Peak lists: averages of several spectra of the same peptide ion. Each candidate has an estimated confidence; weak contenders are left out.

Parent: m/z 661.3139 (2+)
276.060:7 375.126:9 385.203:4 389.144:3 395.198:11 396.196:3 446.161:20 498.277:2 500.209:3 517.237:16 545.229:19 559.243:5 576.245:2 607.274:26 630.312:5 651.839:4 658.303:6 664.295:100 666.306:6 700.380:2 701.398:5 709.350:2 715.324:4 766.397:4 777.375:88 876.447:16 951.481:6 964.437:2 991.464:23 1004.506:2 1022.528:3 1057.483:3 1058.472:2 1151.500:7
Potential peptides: {"GLC[Carbamidomethyl]DVIGPDYGR": "99%"}
Formula: C56H88N16O19S
Theoretical neutral mass: 1320.6132 Da
From protein: Alpha-copaene synthase (TPS8, Q29VN3)
Organism: Zea mays
Assignments:
ion	m/z
internal C[Carbamidomethyl]D	276.06
internal C[Carbamidomethyl]DV	375.13
internal DVIG	385.20
internal LC[Carbamidomethyl]D	389.14
y3+	395.20
y3+ isotope	396.20
b4+	446.16
a5+	517.24
b5+	545.23
y10++	576.25
y5+	607.27
a6+	630.31
b6+	658.30
y6+	664.30
b7+	715.32
y7+	777.38
y8+	876.45
y9+	991.46
y10+	1151.50

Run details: Organism(s): Zea mays. The data were collected using CID fragmentation.